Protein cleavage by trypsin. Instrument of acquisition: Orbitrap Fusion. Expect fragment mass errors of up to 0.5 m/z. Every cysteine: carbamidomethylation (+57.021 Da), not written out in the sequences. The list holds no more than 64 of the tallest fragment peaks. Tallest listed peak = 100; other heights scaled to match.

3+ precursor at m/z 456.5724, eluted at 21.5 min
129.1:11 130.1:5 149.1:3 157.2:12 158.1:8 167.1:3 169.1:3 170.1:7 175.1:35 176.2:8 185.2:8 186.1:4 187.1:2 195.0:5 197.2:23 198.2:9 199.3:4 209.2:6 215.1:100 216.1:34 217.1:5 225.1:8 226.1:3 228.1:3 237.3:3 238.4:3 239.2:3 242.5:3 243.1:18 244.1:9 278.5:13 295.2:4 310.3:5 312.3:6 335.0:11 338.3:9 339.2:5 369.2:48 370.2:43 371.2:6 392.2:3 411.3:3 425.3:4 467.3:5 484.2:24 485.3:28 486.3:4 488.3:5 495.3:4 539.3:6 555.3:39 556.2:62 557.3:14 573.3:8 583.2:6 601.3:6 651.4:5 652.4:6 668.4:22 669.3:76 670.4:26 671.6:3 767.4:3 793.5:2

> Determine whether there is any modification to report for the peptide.
None.

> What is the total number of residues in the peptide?
12 residues long.

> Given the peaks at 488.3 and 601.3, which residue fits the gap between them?
The distance between the peaks is 113.0, which fits the residue mass of leucine or isoleucine (L/I), 113.1.

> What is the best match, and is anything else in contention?
* TRETLPSGDVHR: 0.99

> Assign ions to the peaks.
157.2 is y1-H2O; 175.1 is y1; 369.2 is b3-H2O; 411.3 is y3; 488.3 is b4; 556.2 is y10²⁺; 601.3 is b5